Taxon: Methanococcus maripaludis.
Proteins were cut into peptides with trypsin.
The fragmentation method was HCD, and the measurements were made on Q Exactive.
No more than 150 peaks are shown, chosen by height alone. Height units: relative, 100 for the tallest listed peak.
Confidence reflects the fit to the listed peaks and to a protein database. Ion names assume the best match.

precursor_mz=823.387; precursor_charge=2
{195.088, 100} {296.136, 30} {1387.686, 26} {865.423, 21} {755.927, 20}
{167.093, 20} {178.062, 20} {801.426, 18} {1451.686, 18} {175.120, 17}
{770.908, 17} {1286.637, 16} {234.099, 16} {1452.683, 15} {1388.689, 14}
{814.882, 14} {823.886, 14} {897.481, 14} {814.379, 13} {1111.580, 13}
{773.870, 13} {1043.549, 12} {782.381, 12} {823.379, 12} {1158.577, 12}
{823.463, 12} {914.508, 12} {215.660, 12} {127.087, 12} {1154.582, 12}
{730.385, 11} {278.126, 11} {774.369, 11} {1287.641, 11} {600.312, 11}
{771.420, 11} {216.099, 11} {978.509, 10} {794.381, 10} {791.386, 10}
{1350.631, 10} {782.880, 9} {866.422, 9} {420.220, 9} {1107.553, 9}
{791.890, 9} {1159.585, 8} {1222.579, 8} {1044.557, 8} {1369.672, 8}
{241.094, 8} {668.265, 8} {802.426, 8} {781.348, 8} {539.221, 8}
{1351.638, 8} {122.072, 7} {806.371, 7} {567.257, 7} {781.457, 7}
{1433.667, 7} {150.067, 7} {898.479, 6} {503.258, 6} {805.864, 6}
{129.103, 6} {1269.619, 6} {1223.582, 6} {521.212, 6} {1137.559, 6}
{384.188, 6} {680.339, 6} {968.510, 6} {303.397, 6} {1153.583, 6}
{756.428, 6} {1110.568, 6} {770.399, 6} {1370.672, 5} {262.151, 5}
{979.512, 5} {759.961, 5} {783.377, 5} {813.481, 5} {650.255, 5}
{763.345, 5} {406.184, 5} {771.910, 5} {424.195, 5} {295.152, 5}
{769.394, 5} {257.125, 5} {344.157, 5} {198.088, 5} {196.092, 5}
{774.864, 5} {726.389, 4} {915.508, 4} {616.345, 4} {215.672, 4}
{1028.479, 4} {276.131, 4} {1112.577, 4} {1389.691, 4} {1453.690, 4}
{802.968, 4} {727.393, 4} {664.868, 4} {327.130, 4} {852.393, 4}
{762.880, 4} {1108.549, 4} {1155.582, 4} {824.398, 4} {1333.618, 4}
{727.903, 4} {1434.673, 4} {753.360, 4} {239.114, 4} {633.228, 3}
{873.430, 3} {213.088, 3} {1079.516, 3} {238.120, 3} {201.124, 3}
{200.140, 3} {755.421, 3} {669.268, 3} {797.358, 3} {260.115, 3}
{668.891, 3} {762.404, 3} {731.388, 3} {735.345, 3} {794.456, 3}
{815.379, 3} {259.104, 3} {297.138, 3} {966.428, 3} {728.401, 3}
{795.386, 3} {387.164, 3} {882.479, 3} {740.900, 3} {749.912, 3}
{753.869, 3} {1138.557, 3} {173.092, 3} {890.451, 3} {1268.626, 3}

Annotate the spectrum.
y1 (175.120), y2 (262.151), y4 (420.220), y5 (567.257), y6 (680.339), y7 (794.381), y8 (865.423), y9 (978.509), y10 (1107.553), y11 (1222.579), y12 (1350.631), y13 (1451.686), b2 (195.088), b3 (296.136), b4 (424.195), b5 (539.221), b6 (668.265), b7 (781.348), b8 (852.393), b9 (966.428), b10 (1079.516), y5-CH4SO (503.258), y6-CH4SO (616.345), y7-CH4SO (730.385), y8-CH4SO (801.426), y9-CH4SO (914.508), y10-CH4SO (1043.549), y11-CH4SO (1158.577), y12-CH4SO (1286.637), y12-NH3 (1333.618), y13-CH4SO (1387.686), y13-H2O (1433.667), b3-H2O (278.126), b4-H2O (406.184), b5-H2O (521.212), b6-H2O (650.255), b7-H2O (763.345), a2 (167.093), a8 (824.398), prec-CH4SO^2 (791.386), prec-H2O^2 (814.379), prec-NH3^2 (814.882), internal HT (239.114), b2 isotope (196.092), b3 isotope (297.138), b6 isotope (669.268), y7-CH4SO isotope (731.388), prec-CH4SO^2 isotope (791.890), y7 isotope (795.386), y8-CH4SO isotope (802.426), prec-NH3^2 isotope (815.379), y8 isotope (866.422), y9-CH4SO isotope (915.508), y9 isotope (979.512), y10-CH4SO isotope (1044.557), y10 isotope (1108.549), y11-CH4SO isotope (1159.585), y11 isotope (1223.582), y12-CH4SO isotope (1287.641), y12 isotope (1351.638), y13-CH4SO isotope (1388.689), y13-CH4SO 2nd isotope (1389.691), y13-H2O isotope (1434.673), y13 isotope (1452.683), y13 2nd isotope (1453.690)

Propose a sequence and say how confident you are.
- GHTQDEIANIM[Oxidation]GTSR (high)